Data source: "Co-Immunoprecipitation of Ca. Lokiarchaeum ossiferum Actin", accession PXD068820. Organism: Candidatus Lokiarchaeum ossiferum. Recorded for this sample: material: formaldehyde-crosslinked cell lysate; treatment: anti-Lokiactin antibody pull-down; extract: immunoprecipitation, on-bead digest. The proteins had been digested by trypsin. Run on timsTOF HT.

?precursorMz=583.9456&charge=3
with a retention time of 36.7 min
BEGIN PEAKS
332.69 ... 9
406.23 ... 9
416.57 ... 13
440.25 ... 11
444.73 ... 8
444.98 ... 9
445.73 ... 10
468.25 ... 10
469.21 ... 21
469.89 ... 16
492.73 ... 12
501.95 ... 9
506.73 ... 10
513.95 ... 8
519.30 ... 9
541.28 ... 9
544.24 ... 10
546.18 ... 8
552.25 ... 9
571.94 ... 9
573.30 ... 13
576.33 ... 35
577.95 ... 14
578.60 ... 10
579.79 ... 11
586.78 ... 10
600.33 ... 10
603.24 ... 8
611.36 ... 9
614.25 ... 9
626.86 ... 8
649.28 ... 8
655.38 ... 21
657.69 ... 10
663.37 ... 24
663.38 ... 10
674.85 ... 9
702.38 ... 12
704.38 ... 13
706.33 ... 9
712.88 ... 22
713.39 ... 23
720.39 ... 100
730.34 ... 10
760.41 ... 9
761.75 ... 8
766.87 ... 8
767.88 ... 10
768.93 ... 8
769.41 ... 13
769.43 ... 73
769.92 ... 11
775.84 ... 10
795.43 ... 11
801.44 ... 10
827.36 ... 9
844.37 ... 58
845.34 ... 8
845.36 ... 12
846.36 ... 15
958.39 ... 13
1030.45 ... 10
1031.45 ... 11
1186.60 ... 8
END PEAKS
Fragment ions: 406.23 [y4] | 444.73 [y9-H2O^2] | 468.25 [b4-NH3] | 544.24 [b9^2] | 546.18 [internal-DEDW] | 576.33 [y6] | 577.95 [precursor-H2O^3] | 663.37 [y7] | 702.38 [y8-H2O] | 720.39 [y8] | 844.37 [b7] | 1030.45 [b8] | 1031.45 [b8 M+1]
Possible identities: {"KNELDEDWGSGITSAK": "90%"}
PTMs: none | Formula: C74H116N20O29 | Calculated mass: 1748.8217 Da | Precursor error: -3.8 ppm | Share of listed intensity explained: 33% | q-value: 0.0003 | Protein's organism: Candidatus Lokiarchaeum | Precursor neutral mass: 1748.815 Da | Order not fixed by the main ion series: K1-D7, G11-I12, T13-K16